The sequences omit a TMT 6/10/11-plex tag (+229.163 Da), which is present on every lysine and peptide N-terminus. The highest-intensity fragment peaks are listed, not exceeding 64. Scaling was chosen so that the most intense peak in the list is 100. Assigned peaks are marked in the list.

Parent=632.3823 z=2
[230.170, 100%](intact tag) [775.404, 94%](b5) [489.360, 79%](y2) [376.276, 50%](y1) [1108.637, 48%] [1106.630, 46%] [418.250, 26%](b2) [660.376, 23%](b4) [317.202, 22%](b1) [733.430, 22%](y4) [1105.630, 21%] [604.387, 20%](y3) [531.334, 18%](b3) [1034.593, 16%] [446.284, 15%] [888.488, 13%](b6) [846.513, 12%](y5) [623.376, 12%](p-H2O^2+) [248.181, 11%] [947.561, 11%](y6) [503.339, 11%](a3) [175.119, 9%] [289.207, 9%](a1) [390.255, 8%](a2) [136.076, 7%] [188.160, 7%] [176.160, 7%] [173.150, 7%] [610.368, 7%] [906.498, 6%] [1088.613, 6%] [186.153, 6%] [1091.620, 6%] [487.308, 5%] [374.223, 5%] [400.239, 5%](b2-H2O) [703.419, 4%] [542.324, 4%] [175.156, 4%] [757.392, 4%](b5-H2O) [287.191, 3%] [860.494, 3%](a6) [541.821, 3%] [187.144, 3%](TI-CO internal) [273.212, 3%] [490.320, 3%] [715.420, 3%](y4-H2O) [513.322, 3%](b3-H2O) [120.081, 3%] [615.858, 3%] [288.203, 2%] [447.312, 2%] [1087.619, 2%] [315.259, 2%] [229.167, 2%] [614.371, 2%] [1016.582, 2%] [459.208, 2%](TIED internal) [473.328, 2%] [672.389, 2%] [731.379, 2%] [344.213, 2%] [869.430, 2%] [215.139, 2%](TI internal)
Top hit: STIEDIK (50%); alternatively STLEDIK (50%)
Leucine and isoleucine cannot be told apart here.

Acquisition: Source species: Drosophila melanogaster. The sample: run type: fraction series; strain: w1118; material: thorax (skeletal muscle), male; mixed conditions: age 1 week and 8 weeks; fraction: 13. The digestion used trypsin. Spectra were acquired by HCD fragmentation; the instrument was Orbitrap Fusion.